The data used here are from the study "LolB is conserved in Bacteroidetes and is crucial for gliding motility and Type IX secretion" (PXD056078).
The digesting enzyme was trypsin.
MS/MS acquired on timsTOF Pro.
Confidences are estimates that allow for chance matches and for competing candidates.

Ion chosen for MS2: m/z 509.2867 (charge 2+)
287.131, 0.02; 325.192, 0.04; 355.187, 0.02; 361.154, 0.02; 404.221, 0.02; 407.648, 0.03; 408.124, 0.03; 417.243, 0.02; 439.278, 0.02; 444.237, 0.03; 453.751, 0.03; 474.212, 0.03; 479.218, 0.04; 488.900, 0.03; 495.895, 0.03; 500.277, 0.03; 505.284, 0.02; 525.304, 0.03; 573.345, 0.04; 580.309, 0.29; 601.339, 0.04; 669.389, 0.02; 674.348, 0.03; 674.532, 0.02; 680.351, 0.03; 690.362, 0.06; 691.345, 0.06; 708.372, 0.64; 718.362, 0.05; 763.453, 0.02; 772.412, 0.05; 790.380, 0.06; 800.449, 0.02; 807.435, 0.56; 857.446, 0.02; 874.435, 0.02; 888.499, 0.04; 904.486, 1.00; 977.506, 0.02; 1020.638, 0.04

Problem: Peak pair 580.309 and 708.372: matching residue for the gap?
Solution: The step is 128.063; glutamine (Q) has residue mass 128.059 and matches it.

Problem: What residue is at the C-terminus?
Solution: Residue: arginine (R).

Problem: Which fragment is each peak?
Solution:
y2-NH3: 287.131
y6++: 404.221
y3: 417.243
y7-NH3++: 444.237
y4: 580.309
b5: 601.339
y5-H2O: 690.362
y5-NH3: 691.345
y5: 708.372
y6: 807.435
y7: 904.486

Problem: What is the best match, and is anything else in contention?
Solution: IPVQYIER
Assignment confidence: firm
Other possibilities: none

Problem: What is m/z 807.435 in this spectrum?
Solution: Peak at m/z 807.435, assigned y6: the last 6 residues (VQYIER), charge 1+.

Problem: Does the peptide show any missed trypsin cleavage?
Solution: No missed cleavages.

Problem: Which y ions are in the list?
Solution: y3, y4, y5, y6 and y7.

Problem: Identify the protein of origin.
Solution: Exopolysaccharide biosynthesis polyprenyl glycosylphosphotransferase (SAMN05444388_103278, A0A1M5L057), residues 249 to 256.